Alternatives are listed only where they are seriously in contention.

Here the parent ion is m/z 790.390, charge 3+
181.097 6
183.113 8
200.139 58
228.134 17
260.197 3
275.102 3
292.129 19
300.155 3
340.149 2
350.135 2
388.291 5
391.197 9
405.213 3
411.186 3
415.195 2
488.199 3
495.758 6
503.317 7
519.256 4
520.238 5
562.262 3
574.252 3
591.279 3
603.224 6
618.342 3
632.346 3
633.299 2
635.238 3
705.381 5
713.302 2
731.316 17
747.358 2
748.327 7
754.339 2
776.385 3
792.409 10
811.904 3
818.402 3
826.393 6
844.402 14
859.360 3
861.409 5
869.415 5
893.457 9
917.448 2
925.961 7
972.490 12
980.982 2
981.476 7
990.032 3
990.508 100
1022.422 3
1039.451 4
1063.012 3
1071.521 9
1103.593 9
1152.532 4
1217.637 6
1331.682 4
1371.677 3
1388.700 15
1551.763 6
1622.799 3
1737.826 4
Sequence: NIYQIDAYGNNLPTSSDDKIK [0.99]
Mods: none
Elemental formula: C103H161N27O37
Calculated mass: 2368.1547 Da
Intensity explained: 79%
Backbone bonds with an ion: 18 of 20
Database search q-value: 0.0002
From protein: Outer membrane protein beta-barrel domain-containing protein (PBR_0800, D8E0H5)
Residues: 436-456
Observed mass: 2368.148 Da
Fragment assignments:
| m/z | ion |
|---|---|
| 990.508 | y9 |
| 200.139 | a2 |
| 292.129 | int. YQ |
| 228.134 | b2 |
| 1388.700 | y13 |
| 972.490 | y9-H2O |
| 792.409 | y7 |
| 391.197 | b3 |
| 1071.521 | y19(2+) |
| 1103.593 | y10 |
| 893.457 | y8 |
| 925.961 | y17(2+) |
| 981.476 | b8 |
| 503.317 | y4 |
| 495.758 | y9(2+) |
| 603.224 | int. PTSSDD |
| 1551.763 | y14 |
| 1217.637 | y11 |
| 388.291 | y3 |
| 869.415 | y16(2+) |
| 705.381 | y6 |
| 520.238 | int. YQID |
| 1152.532 | b10 |
| 519.256 | b4 |
| 1331.682 | y12 |
| 1737.826 | y16 |
| 811.904 | y15(2+) |
| 1371.677 | y13-NH3 |
| 1622.799 | y15 |
| 300.155 | int. IDA |
| 405.213 | int. IYQ |
| 618.342 | y5 |
| 818.402 | b7 |
| 776.385 | y14(2+) |
| 260.197 | y2 |
| 1063.012 | y19-NH3(2+) |
| 632.346 | b5 |
| 488.199 | int. PTSSD |
| 350.135 | int. DAY |
| 917.448 | y17-NH3(2+) |
| 980.982 | y18-H2O(2+) |

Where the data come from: The sample under study is from Segatella baroniae B14. Conditions of this sample: strain: B14; material: cells; medium: M2-B. The digestion used trypsin. Data were collected with HCD fragmentation on Q Exactive HF.